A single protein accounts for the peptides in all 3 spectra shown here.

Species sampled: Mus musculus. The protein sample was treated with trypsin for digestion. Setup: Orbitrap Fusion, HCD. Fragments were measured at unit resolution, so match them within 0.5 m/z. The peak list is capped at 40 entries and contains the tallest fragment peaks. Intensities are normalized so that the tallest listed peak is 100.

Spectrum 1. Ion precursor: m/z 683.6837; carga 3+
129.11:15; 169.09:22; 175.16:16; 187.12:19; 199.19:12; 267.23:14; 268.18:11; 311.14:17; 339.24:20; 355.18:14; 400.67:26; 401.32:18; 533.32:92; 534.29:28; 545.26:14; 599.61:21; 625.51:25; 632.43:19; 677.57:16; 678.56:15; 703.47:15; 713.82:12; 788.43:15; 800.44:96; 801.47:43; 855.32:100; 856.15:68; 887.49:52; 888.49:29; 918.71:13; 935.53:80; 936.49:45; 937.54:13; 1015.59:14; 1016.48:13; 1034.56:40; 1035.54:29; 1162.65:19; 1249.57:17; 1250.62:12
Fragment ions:
* 175.16 = y1 +R
* 533.32 = y5
* 267.23 = y5²⁺
* 703.47 = y7 +AV
* 800.44 = y8 +P
* 400.67 = y8²⁺
* 887.49 = y9 +S
* 1015.59 = y10 +Q
* 545.26 = b4
* 935.53 = b8
* 1034.56 = b9 +V
* 1162.65 = b10 +Q
* 1249.57 = b11 +S
* 625.51 = b11²⁺
* 788.43 = b7-H2O
* 129.11 = a1
* 632.43 = b5 or y6
* 534.29 = y5 iso1
* 801.47 = y8 iso1
* 888.49 = y9 iso1
* 936.49 = b8 iso1
* 1035.54 = b9 iso1
* 1250.62 = b11 iso1
Candidate sequences:
- RFLQSSSEVQSPAVPSSSR 0.99

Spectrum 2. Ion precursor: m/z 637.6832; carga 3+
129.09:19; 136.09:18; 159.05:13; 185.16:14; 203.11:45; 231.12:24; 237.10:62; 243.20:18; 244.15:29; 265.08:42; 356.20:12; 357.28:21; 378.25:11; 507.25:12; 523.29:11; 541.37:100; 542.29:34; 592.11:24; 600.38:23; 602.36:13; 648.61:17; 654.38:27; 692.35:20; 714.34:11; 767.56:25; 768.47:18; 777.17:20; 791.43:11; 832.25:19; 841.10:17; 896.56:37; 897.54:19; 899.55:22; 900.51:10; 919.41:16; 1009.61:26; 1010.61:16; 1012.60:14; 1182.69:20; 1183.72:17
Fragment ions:
* 244.15 = y2 +PK
* 600.38 = y5 +PMK
* 714.34 = y6 +N
* 1182.69 = y11
* 592.11 = y11²⁺
* 648.61 = y12²⁺ +I
* 777.17 = y15²⁺ +GTV
* 841.10 = y16²⁺ +Q
* 231.12 = b2 +TE
* 129.09 = y1-H2O
* 896.56 = y17-H2O²⁺
* 203.11 = a2
* 507.25 = y9²⁺ or b10²⁺
* 899.55 = b9 or y8
* 1012.60 = y9 or b10
* 1183.72 = y11 iso1
Candidate sequences:
- TEQGTVIGLLNANPMKPK 0.99

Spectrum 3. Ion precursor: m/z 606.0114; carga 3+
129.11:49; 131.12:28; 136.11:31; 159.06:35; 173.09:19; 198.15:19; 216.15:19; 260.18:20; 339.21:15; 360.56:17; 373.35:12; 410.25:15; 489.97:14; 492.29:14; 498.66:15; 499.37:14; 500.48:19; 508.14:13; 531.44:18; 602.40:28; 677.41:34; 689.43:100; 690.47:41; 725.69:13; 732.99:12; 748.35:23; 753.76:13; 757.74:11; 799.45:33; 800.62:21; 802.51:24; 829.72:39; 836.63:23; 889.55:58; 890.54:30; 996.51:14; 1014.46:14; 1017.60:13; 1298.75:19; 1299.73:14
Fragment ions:
* 260.18 = y2 +LK
* 373.35 = y3 +L
* 531.44 = y5 +SA
* 602.40 = y6 +A
* 689.43 = y7 +S
* 802.51 = y8 +I
* 889.55 = y9 +S
* 1017.60 = y10 +Q
* 1298.75 = y13 +PAI
* 757.74 = y15²⁺ +SK
* 829.72 = y17²⁺ +GS
* 159.06 = b2 +AS
* 216.15 = b3 +G
* 799.45 = b9
* 1014.46 = b11 +QS
* 508.14 = b11²⁺
* 129.11 = y1-H2O
* 500.48 = y10-H2O²⁺
* 198.15 = b3-H2O
* 996.51 = b11-H2O
* 131.12 = a2
* 690.47 = y7 iso1
* 800.62 = b9 iso1
* 890.54 = y9 iso1
* 1299.73 = y13 iso1
Candidate sequences:
- ASGSSKPAIQSISASALLK 0.99

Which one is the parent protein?
Protein MCM10 homolog (Mcm10, Q0VBD2).

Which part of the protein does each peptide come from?
TEQGTVIGLLNANPMKPK (361-378), ASGSSKPAIQSISASALLK (557-575), RFLQSSSEVQSPAVPSSSR (595-613).

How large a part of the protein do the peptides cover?
Out of 885 residues, 56; that is 6%.